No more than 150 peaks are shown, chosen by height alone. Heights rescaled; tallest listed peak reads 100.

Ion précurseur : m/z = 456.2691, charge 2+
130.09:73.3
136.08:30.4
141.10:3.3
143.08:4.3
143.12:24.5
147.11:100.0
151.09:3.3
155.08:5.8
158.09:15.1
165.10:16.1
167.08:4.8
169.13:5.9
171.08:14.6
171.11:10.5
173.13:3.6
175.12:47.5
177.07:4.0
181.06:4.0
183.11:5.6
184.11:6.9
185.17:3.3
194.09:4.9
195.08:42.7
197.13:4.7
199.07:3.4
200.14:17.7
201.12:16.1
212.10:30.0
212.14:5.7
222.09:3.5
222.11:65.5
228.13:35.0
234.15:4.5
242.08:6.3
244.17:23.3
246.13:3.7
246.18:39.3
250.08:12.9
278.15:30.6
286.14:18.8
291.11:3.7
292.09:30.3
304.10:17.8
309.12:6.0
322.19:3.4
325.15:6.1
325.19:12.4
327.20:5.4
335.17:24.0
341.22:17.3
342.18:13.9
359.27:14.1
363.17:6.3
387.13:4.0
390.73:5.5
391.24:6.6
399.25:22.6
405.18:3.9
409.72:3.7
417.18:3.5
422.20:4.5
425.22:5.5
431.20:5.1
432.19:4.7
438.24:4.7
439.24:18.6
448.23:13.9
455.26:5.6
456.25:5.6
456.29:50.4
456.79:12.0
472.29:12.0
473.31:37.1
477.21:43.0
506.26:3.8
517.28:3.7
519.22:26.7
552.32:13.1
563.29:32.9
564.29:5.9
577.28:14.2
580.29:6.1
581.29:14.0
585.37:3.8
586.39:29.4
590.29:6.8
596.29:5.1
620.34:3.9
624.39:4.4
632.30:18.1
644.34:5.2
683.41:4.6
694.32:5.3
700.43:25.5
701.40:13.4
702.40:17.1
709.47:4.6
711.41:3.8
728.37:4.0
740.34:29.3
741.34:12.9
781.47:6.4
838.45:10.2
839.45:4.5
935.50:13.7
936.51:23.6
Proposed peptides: {"NPNINLVK": "99%"}
Modifications: none; Monoisotopic mass: 910.5236 Da; Mass error: +0.0 ppm; Intensity explained: 33%; Backbone bonds with an ion: 7 of 7; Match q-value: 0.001; Taxon: Cajanus cajan; Order taken from the database: none
Fragment matches: y1-NH3 = 130.09, y1 = 147.11, a2 = 184.11, b2-H2O = 194.09, b2-NH3 = 195.08, b2 = 212.10, y2 = 246.18, b3-NH3 = 309.12, internal PNI = 325.19, internal NLV = 327.20, internal INL = 341.22, internal NIN = 342.18, y3 = 359.27, y7-NH3^2 = 390.73, y7^2 = 399.25, b4-NH3 = 422.20, internal NINL = 455.26, y4 = 473.31, internal PNINL = 552.32, y5 = 586.39, y6-NH3 = 683.41, y6 = 700.43

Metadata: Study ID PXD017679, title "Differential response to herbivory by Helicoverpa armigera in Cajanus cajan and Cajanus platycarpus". The material is from Cajanus cajan. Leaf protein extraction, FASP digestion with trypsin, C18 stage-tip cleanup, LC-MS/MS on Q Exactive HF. Conditions of this sample: material: leaf. Proteolytic enzyme: trypsin. Acquisition was done on Q Exactive HF.